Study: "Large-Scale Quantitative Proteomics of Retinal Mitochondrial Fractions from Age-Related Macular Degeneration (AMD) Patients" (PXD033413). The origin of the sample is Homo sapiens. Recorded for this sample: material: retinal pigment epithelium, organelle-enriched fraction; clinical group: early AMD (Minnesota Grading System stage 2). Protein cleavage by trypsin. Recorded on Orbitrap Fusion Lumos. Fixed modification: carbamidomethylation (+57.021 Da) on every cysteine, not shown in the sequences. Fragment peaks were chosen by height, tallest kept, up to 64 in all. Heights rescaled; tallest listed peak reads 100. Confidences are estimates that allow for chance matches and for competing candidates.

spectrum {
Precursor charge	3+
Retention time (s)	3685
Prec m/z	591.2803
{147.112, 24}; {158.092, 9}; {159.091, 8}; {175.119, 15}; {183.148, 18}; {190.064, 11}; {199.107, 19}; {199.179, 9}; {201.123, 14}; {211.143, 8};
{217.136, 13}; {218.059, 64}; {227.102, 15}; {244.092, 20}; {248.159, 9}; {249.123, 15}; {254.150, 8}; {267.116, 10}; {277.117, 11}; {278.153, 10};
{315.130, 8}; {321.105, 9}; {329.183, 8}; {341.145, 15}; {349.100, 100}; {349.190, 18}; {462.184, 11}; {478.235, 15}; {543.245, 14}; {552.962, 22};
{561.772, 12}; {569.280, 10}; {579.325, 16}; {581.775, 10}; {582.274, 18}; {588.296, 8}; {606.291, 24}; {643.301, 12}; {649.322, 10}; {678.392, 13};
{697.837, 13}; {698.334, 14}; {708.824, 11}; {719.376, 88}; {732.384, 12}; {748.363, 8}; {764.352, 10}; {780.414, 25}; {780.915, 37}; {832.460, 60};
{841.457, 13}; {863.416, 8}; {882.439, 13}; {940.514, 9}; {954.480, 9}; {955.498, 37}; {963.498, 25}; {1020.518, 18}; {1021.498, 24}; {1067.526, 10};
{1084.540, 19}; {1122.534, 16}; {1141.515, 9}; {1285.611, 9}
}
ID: FETPGVMQFSSEEKR
Confidence: 0.90
Chemical formula: C77H118N20O26S | Calculated mass: 1770.8247 Da | Precursor error: -3.2 ppm | Matched intensity: 10% | Cleavages seen: 6 of 14 | Protein: 2-oxoglutarate dehydrogenase-like, mitochondrial (OGDHL, Q9ULD0) | Protein's organism: Homo sapiens | Measured neutral mass: 1770.819 Da | Order not shown by the fragments: F1-E2, G5-V6, M7-Q8, F9-K14
Peaks accounted for: 158.092 (y1-NH3), 175.119 (y1), 249.123 (a2), 277.117 (b2), 649.322 (y11++), 697.837 (y12++), 698.334 (y12++ isotope), 748.363 (y13++), 882.439 (y7), 1141.515 (y9)
Likely also present: GADIMYTGTVDCWRK (3+), giving 147.112 (y1), 244.092 (b3), 764.352 (y5), 863.416 (y6), 1122.534 (y9)